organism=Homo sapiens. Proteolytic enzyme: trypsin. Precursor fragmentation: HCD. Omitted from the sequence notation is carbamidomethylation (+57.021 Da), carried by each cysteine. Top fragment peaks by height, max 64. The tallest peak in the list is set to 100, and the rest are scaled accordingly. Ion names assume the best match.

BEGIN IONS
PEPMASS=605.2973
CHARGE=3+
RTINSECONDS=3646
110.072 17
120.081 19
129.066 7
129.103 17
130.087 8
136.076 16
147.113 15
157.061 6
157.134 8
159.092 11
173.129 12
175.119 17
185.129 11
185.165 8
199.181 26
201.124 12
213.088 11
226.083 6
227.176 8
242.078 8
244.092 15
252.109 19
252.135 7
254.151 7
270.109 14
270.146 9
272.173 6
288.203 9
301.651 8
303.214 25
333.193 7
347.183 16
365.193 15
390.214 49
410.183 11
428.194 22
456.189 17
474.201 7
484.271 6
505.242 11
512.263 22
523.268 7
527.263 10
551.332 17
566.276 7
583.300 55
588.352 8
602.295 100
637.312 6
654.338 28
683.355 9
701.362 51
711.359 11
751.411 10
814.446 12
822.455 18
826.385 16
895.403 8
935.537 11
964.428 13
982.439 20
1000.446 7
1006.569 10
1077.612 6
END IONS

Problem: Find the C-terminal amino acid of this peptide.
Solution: K (lysine).

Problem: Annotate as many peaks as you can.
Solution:
m/z 110.072: immonium H
m/z 120.081: immonium F
m/z 129.066: int. AG
m/z 129.103: y1-H2O
m/z 130.087: y1-NH3
m/z 147.113: y1
m/z 159.092: immonium W
m/z 173.129: int. SI-CO
m/z 201.124: int. SI
m/z 213.088: int. PD
m/z 244.092: int. AGD
m/z 252.109: b2
m/z 270.109: int. PDG
m/z 301.651: y5++
m/z 333.193: y2
m/z 347.183: b3-H2O
m/z 365.193: b3
m/z 390.214: y3
m/z 456.189: int. PDGW
m/z 484.271: a4
m/z 505.242: y4
m/z 512.263: b4
m/z 566.276: b5-NH3
m/z 583.300: b5
m/z 602.295: y5
m/z 637.312: b6-NH3
m/z 654.338: b6
m/z 683.355: y6-H2O
m/z 701.362: y6
m/z 711.359: b7
m/z 814.446: y7
m/z 826.385: b8
m/z 895.403: b9-H2O
m/z 982.439: b10-H2O
m/z 1000.446: b10

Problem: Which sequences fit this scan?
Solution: HNLFAAGDSSIVPDGWK 99%

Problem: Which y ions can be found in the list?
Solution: y1, y2, y3, y4, y5, y6 and y7.

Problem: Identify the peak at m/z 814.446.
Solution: m/z 814.446 is assigned as y7, that is, the last 7 residues (IVPDGWK), charge 1+.

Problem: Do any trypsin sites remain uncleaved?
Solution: No site was missed.

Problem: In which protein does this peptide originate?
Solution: Zinc finger ZZ-type and EF-hand domain-containing protein 1 (ZZEF1, O43149), residues 2164 to 2180.